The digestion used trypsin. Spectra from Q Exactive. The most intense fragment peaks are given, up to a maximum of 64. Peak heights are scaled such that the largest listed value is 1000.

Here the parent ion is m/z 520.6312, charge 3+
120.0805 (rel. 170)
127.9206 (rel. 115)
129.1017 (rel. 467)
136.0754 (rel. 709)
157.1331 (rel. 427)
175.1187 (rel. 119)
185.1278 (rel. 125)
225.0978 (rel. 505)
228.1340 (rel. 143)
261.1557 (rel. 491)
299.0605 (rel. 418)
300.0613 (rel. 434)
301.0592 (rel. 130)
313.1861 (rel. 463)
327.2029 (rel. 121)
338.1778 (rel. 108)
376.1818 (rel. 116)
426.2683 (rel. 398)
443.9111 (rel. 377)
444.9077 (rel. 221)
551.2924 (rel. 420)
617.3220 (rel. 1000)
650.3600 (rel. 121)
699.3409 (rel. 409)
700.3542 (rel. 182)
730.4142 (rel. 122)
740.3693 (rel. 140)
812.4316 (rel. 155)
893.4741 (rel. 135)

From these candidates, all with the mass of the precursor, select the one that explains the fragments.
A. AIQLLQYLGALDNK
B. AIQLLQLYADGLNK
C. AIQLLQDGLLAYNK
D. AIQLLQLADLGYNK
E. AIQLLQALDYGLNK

A, peptide AIQLLQYLGALDNK. Matched b and y fragment ions: 8 for A, 6 for B, 5 for C, 5 for D and 5 for E.

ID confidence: 99%
Fragment ions: 129.1017 [y1-H2O]; 136.0754 [immonium Y]; 157.1331 [a2]; 185.1278 [b2]; 261.1557 [y2]; 313.1861 [b3]; 376.1818 [y3]; 426.2683 [b4]; 617.3220 [y6]; 730.4142 [y7]; 893.4741 [y8]